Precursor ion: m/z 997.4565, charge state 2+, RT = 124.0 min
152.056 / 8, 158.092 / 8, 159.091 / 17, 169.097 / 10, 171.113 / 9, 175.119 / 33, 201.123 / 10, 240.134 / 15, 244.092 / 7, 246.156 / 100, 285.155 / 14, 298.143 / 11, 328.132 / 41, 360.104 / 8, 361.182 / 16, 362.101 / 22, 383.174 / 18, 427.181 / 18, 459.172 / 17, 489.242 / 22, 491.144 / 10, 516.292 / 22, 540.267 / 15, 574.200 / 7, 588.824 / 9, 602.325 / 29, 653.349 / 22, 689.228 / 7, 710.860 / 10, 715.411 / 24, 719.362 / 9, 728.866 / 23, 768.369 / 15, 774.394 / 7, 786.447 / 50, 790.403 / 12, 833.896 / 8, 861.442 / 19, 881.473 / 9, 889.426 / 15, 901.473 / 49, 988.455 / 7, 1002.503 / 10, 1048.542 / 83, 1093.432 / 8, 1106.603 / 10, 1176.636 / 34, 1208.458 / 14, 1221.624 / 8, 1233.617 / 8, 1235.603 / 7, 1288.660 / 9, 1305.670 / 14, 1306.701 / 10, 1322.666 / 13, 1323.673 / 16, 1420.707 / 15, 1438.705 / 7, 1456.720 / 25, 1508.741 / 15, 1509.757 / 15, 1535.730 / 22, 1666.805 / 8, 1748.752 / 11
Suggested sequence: C(pyrocam)ALMDDEKFDALLQDAR (0.70)
Ion assignments:
152.056 / 8 unassigned, 158.092 / 8 y1-NH3, 159.091 / 17 unassigned, 169.097 / 10 unassigned, 171.113 / 9 unassigned, 175.119 / 33 y1, 201.123 / 10 unassigned, 240.134 / 15 unassigned, 244.092 / 7 internal QD, 246.156 / 100 y2, 285.155 / 14 unassigned, 298.143 / 11 unassigned, 328.132 / 41 b3, 360.104 / 8 internal DDE, 361.182 / 16 y3, 362.101 / 22 internal MDD, 383.174 / 18 unassigned, 427.181 / 18 unassigned, 459.172 / 17 b4, 489.242 / 22 y4, 491.144 / 10 internal MDDE, 516.292 / 22 unassigned, 540.267 / 15 unassigned, 574.200 / 7 b5, 588.824 / 9 y10++, 602.325 / 29 y5, 653.349 / 22 y11++, 689.228 / 7 b6, 710.860 / 10 y12++, 715.411 / 24 y6, 719.362 / 9 unassigned, 728.866 / 23 unassigned, 768.369 / 15 y13++, 774.394 / 7 unassigned, 786.447 / 50 y7, 790.403 / 12 unassigned, 833.896 / 8 y14++, 861.442 / 19 unassigned, 881.473 / 9 unassigned, 889.426 / 15 unassigned, 901.473 / 49 y8, 988.455 / 7 precursor-H2O++, 1002.503 / 10 unassigned, 1048.542 / 83 y9, 1093.432 / 8 b9, 1106.603 / 10 unassigned, 1176.636 / 34 y10, 1208.458 / 14 b10, 1221.624 / 8 unassigned, 1233.617 / 8 unassigned, 1235.603 / 7 unassigned, 1288.660 / 9 y11-NH3, 1305.670 / 14 y11, 1306.701 / 10 unassigned, 1322.666 / 13 unassigned, 1323.673 / 16 unassigned, 1420.707 / 15 y12, 1438.705 / 7 unassigned, 1456.720 / 25 unassigned, 1508.741 / 15 unassigned, 1509.757 / 15 unassigned, 1535.730 / 22 y13, 1666.805 / 8 unassigned, 1748.752 / 11 b15

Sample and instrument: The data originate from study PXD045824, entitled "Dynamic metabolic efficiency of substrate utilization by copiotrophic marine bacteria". Species in the dataset: Alteromonas macleodii and Ruegeria pomeroyi DSS-3. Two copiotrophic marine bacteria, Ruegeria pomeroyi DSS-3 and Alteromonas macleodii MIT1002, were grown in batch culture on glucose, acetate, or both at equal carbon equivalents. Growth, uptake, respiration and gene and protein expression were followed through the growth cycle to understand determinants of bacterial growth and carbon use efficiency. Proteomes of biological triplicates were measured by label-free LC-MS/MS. Enzymatic digestion was performed using trypsin. Instrument of acquisition: Orbitrap Fusion.